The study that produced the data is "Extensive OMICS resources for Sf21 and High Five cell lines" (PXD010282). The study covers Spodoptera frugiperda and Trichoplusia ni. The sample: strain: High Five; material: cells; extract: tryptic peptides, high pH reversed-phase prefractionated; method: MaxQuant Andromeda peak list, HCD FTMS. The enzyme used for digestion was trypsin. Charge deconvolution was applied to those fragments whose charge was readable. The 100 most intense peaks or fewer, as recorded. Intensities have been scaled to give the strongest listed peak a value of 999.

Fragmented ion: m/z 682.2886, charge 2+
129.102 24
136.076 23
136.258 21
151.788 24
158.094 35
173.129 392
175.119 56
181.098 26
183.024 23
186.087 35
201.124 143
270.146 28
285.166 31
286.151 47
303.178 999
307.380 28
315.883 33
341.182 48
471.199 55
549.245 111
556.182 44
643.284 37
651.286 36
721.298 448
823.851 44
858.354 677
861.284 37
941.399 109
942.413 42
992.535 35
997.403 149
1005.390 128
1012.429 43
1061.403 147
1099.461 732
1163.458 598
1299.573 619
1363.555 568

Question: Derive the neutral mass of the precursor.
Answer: A neutral mass of 1362.563 Da follows from (m/z − 1.00728) × 2.

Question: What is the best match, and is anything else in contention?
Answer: TVSAM[Oxidation]HGDMDQR
Estimated probability: 0.99

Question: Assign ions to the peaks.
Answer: 158.094: y1-NH3, 173.129: a2, 175.119: y1, 201.124: b2, 270.146: b3-H2O, 285.166: y2-H2O, 286.151: y2-NH3, 303.178: y2, 341.182: b4-H2O, 549.245: y4, 643.284: b6, 721.298: y6, 858.354: y7, 997.403: b10-CH4SO, 1005.390: y8, 1012.429: y9-CH4SO, 1061.403: b10, 1099.461: y10-CH4SO, 1163.458: y10

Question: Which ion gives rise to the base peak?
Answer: m/z 303.178 is assigned as y2, that is, the last 2 residues (QR), charge 1+.